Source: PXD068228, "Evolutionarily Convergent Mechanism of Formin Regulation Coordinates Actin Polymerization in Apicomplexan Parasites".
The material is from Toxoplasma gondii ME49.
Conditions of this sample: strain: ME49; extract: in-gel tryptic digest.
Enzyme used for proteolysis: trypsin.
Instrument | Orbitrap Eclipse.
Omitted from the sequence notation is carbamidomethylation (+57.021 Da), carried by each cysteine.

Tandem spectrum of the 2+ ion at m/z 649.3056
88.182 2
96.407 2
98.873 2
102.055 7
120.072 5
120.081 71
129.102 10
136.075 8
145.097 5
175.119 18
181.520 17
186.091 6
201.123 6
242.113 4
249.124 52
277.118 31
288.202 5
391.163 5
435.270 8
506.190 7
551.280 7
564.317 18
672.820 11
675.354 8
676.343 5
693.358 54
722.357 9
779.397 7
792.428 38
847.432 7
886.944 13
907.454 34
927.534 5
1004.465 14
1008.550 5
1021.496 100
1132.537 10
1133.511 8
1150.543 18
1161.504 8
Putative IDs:
1) FENDVEEFLR (confidence 99%)
Modifications: none | Error: -1.5 ppm | Explained intensity: 78% | Bond coverage: 9 of 9 | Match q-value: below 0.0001 | Taxon: Toxoplasma gondii
Fragment annotation: 175.119 = y1, 288.202 = y2, 435.270 = y3, 564.317 = y4, 693.358 = y5, 792.428 = y6, 907.454 = y7, 1021.496 = y8, 1150.543 = y9, 277.118 = b2, 391.163 = b3, 506.190 = b4, 675.354 = y5-H2O, 1004.465 = y8-NH3, 1132.537 = y9-H2O, 1133.511 = y9-NH3, 249.124 = a2, 102.055 = imm. E, 120.081 = imm. F